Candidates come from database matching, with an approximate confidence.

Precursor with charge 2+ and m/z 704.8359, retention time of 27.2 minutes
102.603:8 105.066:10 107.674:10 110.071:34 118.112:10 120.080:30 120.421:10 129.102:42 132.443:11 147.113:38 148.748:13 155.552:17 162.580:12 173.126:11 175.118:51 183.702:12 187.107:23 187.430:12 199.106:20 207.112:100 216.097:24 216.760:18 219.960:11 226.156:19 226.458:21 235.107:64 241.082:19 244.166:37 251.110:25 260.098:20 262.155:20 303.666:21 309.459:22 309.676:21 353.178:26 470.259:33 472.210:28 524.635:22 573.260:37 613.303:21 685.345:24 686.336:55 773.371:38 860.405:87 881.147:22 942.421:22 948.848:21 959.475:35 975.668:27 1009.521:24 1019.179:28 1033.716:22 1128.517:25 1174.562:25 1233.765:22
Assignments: y1 (175.118); y3 (472.210); y4 (573.260); y5 (686.336); y6 (773.371); y7 (860.405); y8 (959.475); y10 (1174.562); b2 (235.107); a2 (207.112); int. VS (187.107); int. SQ (216.097); imm(H) (110.071); imm(F) (120.080)
Peptide: SFSQVSSLTC(cam)HR
Assignment confidence: secure, 99%
Modifications: carbamidomethylation on C10 | Molecular formula: C58H93N19O20S | Calculated monoisotopic mass: 1407.6565 Da | Mass error: +0.5 ppm | Precursor neutral mass: 1407.657 Da | Order not shown by the fragments: S1-F2, S3-Q4, C10-H11

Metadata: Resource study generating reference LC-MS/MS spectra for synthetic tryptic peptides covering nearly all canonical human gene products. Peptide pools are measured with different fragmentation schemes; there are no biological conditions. Recorded for this sample: run type: standard. Fragmentation used: HCD. The sample consists of synthetic peptides.